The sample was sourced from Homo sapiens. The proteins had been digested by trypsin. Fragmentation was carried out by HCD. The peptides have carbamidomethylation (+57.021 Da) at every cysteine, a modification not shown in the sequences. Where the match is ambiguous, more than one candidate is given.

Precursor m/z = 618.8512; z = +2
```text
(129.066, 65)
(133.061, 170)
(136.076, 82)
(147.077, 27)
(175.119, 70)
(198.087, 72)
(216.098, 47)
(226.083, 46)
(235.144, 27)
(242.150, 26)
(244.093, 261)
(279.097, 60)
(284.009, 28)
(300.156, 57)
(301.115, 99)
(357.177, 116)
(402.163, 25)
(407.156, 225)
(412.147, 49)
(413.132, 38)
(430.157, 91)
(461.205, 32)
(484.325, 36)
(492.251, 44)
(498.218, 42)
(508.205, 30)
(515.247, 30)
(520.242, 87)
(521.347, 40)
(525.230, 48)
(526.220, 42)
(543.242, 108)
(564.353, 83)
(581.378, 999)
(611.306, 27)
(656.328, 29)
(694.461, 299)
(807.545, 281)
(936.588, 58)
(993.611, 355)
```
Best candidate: NQ[Deamidated]GELIPPVLR
ID confidence: possible
Alternatives: N[Deamidated]QGELIPPVLR [possible]
Positional isomers that this scan does not fully resolve.
Source protein: Rho GTPase-activating protein 8 (ARHGAP8, P85298)
Taxon: Homo sapiens
Peak labels (top candidate): 175.119 y1, 216.098 a2, 226.083 b2-H2O, 244.093 b2, 300.156 int GEL, 301.115 b3, 402.163 a4, 412.147 b4-H2O, 413.132 b4-NH3, 430.157 b4, 484.325 y4, 515.247 a5, 525.230 b5-H2O, 526.220 b5-NH3, 543.242 b5, 564.353 y5-NH3, 581.378 y5, 656.328 b6, 694.461 y6, 807.545 y7, 936.588 y8, 993.611 y9